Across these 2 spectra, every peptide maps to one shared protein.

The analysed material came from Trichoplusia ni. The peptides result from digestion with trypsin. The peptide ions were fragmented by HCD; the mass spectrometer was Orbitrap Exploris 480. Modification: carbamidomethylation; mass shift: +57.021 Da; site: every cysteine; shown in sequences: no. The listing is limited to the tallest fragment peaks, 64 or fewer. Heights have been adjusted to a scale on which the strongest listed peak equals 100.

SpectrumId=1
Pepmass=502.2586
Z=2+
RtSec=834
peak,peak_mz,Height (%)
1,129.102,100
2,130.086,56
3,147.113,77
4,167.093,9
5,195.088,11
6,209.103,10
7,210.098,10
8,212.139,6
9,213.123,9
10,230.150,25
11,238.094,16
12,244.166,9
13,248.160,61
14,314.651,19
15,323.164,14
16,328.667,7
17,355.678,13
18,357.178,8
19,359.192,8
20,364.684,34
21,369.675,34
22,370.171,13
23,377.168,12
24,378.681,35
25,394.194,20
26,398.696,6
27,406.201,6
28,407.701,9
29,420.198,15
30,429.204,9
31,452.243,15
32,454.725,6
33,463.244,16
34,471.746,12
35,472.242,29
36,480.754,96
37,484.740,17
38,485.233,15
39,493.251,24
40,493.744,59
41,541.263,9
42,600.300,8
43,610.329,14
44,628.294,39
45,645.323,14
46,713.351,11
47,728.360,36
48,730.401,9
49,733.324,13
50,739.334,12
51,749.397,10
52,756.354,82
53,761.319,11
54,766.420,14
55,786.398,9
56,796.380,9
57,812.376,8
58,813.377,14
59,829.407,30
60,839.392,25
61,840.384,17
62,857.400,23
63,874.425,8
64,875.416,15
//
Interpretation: (+43.01)-GHRFSQTK
Certainty: 0.90
Fragment matches: 129.10 [y1-H2O+] | 130.09 [y1-NH3+] | 147.11 [y1+] | 210.10 [a2+] | 230.15 [y2-H2O+] | 238.09 [b2+] | 248.16 [y2+] | 314.65 [b5++] | 359.19 [y3-NH3+] | 369.68 [b6-H2O++] | 370.17 [b6-NH3++] | 377.17 [b3-NH3+] | 378.68 [b6++] | 394.19 [b3+] | 420.20 [b7-H2O++] | 429.20 [b7++] | 452.24 [y7++] | 493.25 [precursor-H2O++] | 493.74 [precursor-NH3++] | 541.26 [b4+] | 600.30 [a5+] | 628.29 [b5+] | 728.36 [a6+] | 739.33 [b6-NH3+] | 749.40 [y6-NH3+] | 756.35 [b6+] | 766.42 [y6+] | 829.41 [a7+] | 839.39 [b7-H2O+] | 857.40 [b7+]

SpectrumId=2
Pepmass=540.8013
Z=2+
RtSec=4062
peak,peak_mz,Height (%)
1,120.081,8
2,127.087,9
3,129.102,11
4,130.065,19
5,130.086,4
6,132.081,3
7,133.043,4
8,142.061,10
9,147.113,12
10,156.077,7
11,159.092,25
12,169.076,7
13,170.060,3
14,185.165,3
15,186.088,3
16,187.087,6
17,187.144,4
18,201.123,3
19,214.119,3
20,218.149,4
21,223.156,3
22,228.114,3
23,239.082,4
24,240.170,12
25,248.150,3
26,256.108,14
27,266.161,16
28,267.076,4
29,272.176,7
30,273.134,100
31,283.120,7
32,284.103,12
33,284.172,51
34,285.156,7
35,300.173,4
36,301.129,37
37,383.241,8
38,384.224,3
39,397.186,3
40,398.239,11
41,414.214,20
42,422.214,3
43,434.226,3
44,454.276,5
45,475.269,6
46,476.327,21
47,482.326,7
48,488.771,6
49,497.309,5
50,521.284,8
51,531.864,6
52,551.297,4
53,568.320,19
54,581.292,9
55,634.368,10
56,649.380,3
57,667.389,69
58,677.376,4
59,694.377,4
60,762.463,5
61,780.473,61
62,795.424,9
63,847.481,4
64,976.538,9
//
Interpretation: NWIVNAVHK
Certainty: 0.99
Fragment matches: 129.10 [y1-H2O+] | 130.09 [y1-NH3+] | 147.11 [y1+] | 159.09 [imm(W)] | 186.09 [internal NA] | 214.12 [internal VN] | 266.16 [y2-H2O+] | 272.18 [internal WI-CO] | 273.13 [a2+] | 283.12 [b2-H2O+] | 284.10 [b2-NH3+] | 284.17 [y2+] | 285.16 [internal VNA] | 300.17 [internal WI] | 301.13 [b2+] | 383.24 [y3+] | 384.22 [internal VNAV] | 397.19 [b3-NH3+] | 398.24 [internal IVNA] | 414.21 [b3+] | 422.21 [internal NAVH] | 454.28 [y4+] | 475.27 [y8-NH3++] | 551.30 [y5-NH3+] | 568.32 [y5+] | 667.39 [y6+] | 780.47 [y7+]

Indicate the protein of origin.
Ribosomal protein L15 (LOC113505787, A0A7E5WU94).

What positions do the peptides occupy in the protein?
NWIVNAVHK (149-157), GHRFSQTK (177-184).

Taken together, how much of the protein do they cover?
Covered residues: 17/204 (8%).